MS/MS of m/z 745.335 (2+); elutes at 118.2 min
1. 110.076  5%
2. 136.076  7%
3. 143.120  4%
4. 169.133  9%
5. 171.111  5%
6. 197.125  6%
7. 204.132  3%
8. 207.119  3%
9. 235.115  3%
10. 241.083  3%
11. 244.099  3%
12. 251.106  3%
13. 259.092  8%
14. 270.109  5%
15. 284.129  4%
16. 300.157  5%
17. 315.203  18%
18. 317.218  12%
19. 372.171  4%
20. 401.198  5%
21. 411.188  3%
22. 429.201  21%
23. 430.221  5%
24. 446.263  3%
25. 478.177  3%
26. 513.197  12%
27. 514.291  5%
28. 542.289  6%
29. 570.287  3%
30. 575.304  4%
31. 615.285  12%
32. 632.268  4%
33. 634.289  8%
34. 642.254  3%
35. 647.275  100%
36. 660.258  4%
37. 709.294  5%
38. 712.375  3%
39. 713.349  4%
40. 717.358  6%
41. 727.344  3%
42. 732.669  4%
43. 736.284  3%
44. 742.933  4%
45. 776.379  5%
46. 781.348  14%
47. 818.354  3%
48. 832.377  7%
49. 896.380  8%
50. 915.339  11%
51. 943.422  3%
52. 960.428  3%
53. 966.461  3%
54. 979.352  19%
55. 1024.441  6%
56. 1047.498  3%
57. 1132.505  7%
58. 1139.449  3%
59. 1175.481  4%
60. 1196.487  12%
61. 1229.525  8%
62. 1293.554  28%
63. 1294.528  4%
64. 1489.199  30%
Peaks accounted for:
315.203  y(3)
430.221  y(4)
634.289  y(6)
781.348  y(7)
896.380  y(8)
1024.441  y(9)
1139.449  y(10)
1196.487  y(11)
1293.554  y(12)
647.275  y(12)++
197.125  b(2)
1175.481  b(11)
570.287  y(6)-CH4SO
717.358  y(7)-CH4SO
169.133  a(2)
270.109  int PGD
513.197  int PGDQD
660.258  int PGDQDF
Likeliest peptide: PVPGDQDFGM[+15.9949]DPAK
Confidence in the match: 0.99
Next best: none
Elemental formula: C64H96N16O23S | Share of listed intensity explained: 48% | Cleavages seen: 9 of 13 | Residues the ladder does not order: P1-V2, G9-M10, P12-K14

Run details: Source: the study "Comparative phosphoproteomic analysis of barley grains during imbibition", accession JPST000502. Recorded for this sample: organism: Hordeum vulgare; strain: Golden Promise; material: embryo; extract: phosphopeptide enrichment (HAMMOC, titania). Digestion enzyme: trypsin. The spectra were recorded on TripleTOF 5600.